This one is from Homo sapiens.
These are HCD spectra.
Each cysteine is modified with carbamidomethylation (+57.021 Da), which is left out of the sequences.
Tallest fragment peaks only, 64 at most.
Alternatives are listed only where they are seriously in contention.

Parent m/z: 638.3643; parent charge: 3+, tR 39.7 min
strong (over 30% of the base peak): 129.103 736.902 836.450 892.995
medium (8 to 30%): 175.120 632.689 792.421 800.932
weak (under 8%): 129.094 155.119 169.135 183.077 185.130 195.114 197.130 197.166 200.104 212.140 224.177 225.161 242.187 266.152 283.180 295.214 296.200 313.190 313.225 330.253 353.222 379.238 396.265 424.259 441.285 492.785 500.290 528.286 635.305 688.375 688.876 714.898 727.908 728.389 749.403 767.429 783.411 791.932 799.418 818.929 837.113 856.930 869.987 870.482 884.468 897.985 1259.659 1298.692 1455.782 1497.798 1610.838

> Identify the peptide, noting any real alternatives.
KLAQPVYETVQRPLDR
Match probability: 0.99

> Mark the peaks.
169.135: int(PV-CO)
175.120: y(1)
185.130: int(LA)
197.130: int(PV)
200.104: int(AQ)
212.140: b(4)-H2O++
224.177: b(2)-H2O
225.161: b(2)-NH3
242.187: b(2)
295.214: b(3)-H2O
296.200: b(3)-NH3
313.190: int(LAQ)
313.225: b(3)
424.259: b(4)-NH3
441.285: b(4)
492.785: y(8)++
500.290: y(4)
632.689: precursor-NH3+++
688.375: y(11)++
688.876: y(11)++ iso1
728.389: y(12)-NH3++
736.902: y(12)++
791.932: y(13)-H2O++
792.421: y(13)-NH3++
800.932: y(13)++
836.450: y(14)++
869.987: b(15)++
870.482: b(15)++ iso1
892.995: y(15)++
1455.782: y(12)-NH3

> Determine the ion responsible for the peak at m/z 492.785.
m/z 492.785 corresponds to y(8)++, i.e. the last 8 residues (TVQRPLDR), charge 2+.

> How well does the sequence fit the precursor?
The m/z should be 638.3583 in theory, so the error is +9.4 ppm.

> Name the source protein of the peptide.
tRNA-dihydrouridine(20) synthase [NAD(P)+]-like (DUS2, Q9NX74), residues 382 to 397.